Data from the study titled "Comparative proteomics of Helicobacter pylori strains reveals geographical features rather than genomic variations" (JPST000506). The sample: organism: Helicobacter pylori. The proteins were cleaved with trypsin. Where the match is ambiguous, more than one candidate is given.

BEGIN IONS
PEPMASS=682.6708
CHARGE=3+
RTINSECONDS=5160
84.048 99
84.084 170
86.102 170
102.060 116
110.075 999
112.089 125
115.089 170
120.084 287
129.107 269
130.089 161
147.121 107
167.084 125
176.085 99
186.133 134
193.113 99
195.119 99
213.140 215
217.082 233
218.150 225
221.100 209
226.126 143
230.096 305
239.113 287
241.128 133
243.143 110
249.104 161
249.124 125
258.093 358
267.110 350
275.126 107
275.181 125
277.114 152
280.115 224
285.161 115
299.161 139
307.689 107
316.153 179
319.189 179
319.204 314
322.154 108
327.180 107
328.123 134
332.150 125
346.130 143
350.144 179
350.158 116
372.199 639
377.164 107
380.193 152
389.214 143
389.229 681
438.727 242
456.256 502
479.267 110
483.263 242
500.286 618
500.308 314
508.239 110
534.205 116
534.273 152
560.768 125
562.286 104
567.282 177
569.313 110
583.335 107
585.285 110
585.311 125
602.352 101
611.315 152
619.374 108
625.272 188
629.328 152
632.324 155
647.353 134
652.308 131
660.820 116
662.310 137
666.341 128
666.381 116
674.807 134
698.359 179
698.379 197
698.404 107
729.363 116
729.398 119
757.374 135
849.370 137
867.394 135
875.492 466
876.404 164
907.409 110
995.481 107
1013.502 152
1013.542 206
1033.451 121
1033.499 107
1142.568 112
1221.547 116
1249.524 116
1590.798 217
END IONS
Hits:
1. RTNKPC[Carbamidomethyl]FESEVLEHTAK, highly likely
2. RTNKPC[Carbamidomethyl]FESEVLEHATK, less likely
More than one sequence is compatible with the scan.
Molecular formula: C87H140N26O29S; Calculated mass: 2045.0000 Da; Precursor error: -4.6 ppm; Bonds covered: 10 of 16; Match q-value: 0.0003; Protein match: Isoleucine--tRNA ligase (ileS, A0ABD7CE58); Location: 485-501; Observed mass: 2044.991 Da; Order not fixed by the main ion series: R1-N3, P5-C6, E10-V11, L12-E13, A16-K17
Peaks accounted for under the best match: 120.084 [F immonium], 218.150 [y2], 241.128 [b2-17], 316.153 [SEV internal], 319.204 [y3], 372.199 [b3], 380.193 [LEH internal], 456.256 [y4], 483.263 [b4-17], 500.286 [b4], 508.239 [b8-18(2+)], 534.205 [PC[Carbamidomethyl]FE internal], 560.768 [b9(2+)], 567.282 [y5-18], 674.807 [b11(2+)], 698.379 [y6], 757.374 [b6], 1013.542 [y9], 1033.499 [b8], 1142.568 [y10]